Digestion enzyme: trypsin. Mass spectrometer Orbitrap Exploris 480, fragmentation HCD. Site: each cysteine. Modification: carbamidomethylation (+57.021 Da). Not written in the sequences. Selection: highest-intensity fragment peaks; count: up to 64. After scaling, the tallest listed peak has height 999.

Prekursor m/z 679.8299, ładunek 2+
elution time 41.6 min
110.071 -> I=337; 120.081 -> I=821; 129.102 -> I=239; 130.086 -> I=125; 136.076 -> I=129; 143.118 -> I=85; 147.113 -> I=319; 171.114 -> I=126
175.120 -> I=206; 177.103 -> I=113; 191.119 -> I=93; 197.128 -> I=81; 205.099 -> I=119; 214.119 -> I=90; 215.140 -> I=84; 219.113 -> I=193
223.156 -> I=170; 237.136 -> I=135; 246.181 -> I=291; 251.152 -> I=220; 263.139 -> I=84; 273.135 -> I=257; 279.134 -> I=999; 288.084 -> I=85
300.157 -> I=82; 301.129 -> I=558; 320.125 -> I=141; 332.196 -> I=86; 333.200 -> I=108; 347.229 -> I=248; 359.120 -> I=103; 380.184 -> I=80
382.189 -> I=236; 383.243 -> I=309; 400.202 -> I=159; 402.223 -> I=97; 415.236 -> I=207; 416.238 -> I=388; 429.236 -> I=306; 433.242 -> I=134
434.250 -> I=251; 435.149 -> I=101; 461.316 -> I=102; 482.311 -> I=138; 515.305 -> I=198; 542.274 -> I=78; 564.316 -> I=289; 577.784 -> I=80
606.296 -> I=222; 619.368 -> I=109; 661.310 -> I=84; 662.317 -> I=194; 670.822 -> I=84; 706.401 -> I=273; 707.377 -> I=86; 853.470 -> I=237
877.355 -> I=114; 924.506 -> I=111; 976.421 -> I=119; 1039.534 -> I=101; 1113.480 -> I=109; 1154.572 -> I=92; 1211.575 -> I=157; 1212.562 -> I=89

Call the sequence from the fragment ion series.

With m/z 679.8299 and charge 2+, the precursor has a neutral mass of 1357.645 Da.

y series read C-terminus first; origin at water plus a proton (19.018):
y1 147.113: +128.095 = K
y2 246.181: +99.068 = V
y3 383.243: +137.062 = H
y4 482.311: +99.068 = V
y5 619.368: +137.057 = H
y6 706.401: +87.033 = S
y7 853.470: +147.069 = F
y8 924.506: +71.036 = A
y9 1039.534: +115.028 = D
y10 1154.572: +115.038 = D
y11 1211.575: +57.003 = G
Gap from the last y ion to MH+: 147.08 = F

Take a proton (1.007) as the start and read the b series from the N-terminus:
b2 205.099: +204.092 = a gap that could be F + G
b3 320.125: +115.026 = D
b4 435.149: +115.024 = D
b 877.355: +442.206 = residues not identified by this step
b 976.421: +99.066 = V
b 1113.480: +137.059 = H
b 1212.562: +99.082 = V
From the final b ion to the whole peptide (MH+ minus water): 128.08 = K

FGDDAFSHVHVK, calculated mass 1357.641 Da, is the peptide that was matched.

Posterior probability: 99%
Fragment assignments:
120.08: Imm-F
110.07: Imm-H
147.11: y1
383.24: y3
246.18: y2
706.40: y6
129.10: y1-H2O
853.47: y7
606.30: y11^2
1211.58: y11
320.13: b3
482.31: y4
130.09: y1-NH3
205.10: b2
976.42: b9
877.36: b8
177.10: a2
924.51: y8
619.37: y5
1113.48: b10
359.12: GDDA internal
435.15: b4
1039.53: y9
1154.57: y10
1212.56: b11
288.08: GDD internal
670.82: prec-H2O^2
577.78: y10^2